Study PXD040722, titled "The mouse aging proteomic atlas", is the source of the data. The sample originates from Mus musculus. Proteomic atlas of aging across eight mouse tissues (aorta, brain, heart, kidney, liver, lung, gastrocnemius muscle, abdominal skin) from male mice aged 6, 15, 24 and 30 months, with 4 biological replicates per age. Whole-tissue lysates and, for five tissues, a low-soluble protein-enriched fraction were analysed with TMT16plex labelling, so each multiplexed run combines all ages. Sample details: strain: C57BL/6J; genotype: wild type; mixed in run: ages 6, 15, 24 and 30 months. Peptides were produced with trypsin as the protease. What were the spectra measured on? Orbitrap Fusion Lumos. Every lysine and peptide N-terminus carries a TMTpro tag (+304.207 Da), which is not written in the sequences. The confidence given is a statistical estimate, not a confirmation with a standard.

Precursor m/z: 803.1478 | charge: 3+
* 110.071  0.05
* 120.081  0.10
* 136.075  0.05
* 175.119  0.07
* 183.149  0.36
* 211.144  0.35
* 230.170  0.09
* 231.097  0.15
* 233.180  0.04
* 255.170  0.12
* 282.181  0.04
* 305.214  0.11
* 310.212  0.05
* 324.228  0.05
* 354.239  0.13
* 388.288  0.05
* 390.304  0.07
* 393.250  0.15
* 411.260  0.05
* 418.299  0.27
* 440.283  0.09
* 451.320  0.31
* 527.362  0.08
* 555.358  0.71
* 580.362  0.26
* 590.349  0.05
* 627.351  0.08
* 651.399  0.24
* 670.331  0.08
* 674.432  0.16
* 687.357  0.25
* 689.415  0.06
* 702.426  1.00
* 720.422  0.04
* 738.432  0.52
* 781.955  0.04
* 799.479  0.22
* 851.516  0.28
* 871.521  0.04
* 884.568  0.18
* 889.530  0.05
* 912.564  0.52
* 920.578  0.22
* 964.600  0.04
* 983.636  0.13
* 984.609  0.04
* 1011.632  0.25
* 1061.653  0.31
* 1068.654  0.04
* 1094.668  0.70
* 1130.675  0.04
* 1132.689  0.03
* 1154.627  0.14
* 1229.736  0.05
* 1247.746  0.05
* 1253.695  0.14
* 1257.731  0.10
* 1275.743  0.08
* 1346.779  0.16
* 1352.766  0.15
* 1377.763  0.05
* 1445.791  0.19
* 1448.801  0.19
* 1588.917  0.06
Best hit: IHFPLVTYAPIISAEK
Confidence: secure
Molecular formula: C103[13C]14H185N21[15N]4O28
Mass error: +1.8 ppm
Backbone bonds with an ion: 14 of 15
Source protein: Tubulin alpha-8 chain (Tuba8, Q9JJZ2)
Identified fragments: 702.43 = b3; 555.36 = b2; 1094.67 = b7-H2O; 912.56 = b5; 738.43 = y4; 183.15 = PL-CO internal; 211.14 = PL internal; 1061.65 = y7; 451.32 = y1; 851.52 = y5; 418.30 = b1; 580.36 = y2; 1011.63 = b6; 651.40 = y3; 799.48 = b4; 884.57 = a5; 674.43 = a3; 1346.78 = b9; 983.64 = a6; 305.21 = whole tag; 1257.73 = b8-H2O; 120.08 = immonium F; 527.36 = a2; 1275.74 = b8; 390.30 = a1; 110.07 = immonium H; 310.21 = PLV internal; 1247.75 = a8; 324.23 = PII internal; 411.26 = PLVT internal; 136.08 = immonium Y; 964.60 = y6; 282.18 = API internal; 720.42 = y4-H2O; 1132.69 = y8